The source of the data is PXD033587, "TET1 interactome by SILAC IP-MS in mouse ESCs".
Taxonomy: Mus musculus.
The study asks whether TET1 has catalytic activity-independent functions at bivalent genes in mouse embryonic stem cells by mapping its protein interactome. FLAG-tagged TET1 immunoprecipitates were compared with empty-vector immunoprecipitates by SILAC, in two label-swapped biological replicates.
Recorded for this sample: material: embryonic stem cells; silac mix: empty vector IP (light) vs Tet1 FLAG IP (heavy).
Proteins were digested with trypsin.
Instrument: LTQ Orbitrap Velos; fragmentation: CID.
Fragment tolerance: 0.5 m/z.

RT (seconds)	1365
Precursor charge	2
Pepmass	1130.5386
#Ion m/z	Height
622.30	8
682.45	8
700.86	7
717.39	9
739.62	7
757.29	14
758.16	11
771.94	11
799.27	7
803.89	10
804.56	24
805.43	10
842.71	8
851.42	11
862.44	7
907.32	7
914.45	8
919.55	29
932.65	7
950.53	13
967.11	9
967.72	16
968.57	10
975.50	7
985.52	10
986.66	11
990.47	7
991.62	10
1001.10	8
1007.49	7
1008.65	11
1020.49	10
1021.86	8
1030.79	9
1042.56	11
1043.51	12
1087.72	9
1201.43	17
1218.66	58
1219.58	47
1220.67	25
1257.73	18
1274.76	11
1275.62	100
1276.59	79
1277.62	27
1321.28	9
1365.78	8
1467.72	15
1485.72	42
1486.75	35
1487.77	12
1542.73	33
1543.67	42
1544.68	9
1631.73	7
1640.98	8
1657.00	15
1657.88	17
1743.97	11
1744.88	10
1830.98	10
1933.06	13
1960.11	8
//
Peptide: EAQTSSNGPLGPTTDSAQSEFK[+8.0142]
Reliability: 0.99
Molecular formula: C87[13C]6H146N24[15N]2O39
Error: +10.8 ppm
Intensity explained: 64%
Bond coverage: 12 of 21
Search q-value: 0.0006
From protein: Methylcytosine dioxygenase TET1 (Tet1, Q3URK3)
Residues: 1324-1345
Taxon: Mus musculus
Measured neutral mass: 2259.063 Da
Order not shown by the fragments: E1-A2, Q3-T4, P9-L10, P12-T13, A17-K22
Annotated peaks:
- 717.39: y6
- 804.56: y7
- 919.55: y8
- 1020.49: y9
- 1218.66: y11
- 1275.62: y12
- 1485.72: y14
- 1542.73: y15
- 771.94: y15^2
- 1657.00: y16
- 1743.97: y17
- 1830.98: y18
- 1030.79: y20^2
- 985.52: b10
- 1042.56: b11
- 1543.67: b16
- 1257.73: y12-H2O
- 1467.72: y14-H2O
- 757.29: b8-H2O
- 805.43: y7 isotope
- 1219.58: y11 isotope
- 1276.59: y12 isotope
- 1486.75: y14 isotope
- 1544.68: b16 isotope
- 1657.88: y16 isotope
- 1744.88: y17 isotope